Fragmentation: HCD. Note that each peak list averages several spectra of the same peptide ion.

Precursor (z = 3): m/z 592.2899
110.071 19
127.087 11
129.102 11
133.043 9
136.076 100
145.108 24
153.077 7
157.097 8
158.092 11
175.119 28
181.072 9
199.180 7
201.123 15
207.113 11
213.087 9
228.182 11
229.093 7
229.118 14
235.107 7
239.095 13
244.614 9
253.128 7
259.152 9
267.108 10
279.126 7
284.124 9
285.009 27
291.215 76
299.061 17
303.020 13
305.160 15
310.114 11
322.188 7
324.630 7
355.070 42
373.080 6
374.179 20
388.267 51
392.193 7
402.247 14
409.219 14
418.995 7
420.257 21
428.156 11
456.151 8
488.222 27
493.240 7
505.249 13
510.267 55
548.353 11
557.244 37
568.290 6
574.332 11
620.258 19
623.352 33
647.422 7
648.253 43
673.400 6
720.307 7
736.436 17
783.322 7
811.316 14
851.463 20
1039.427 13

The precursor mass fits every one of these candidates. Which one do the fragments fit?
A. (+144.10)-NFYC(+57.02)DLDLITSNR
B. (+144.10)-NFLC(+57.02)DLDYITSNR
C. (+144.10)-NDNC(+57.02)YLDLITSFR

Answer: C

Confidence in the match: 0.99
Ion assignments:
- imm(C(cam)), 133.043
- imm(Y), 136.076
- whole tag, 145.108
- y1-NH3, 158.092
- y1, 175.119
- b1, 259.152
- y2-NH3, 305.160
- y2, 322.188
- b2, 374.179
- y3-NH3, 392.193
- y3, 409.219
- b3, 488.222
- y4-NH3, 493.240
- y4, 510.267
- a4, 620.258
- y5, 623.352
- b4, 648.253
- y6, 736.436
- a5, 783.322
- b5, 811.316
- y7, 851.463
- b7, 1039.427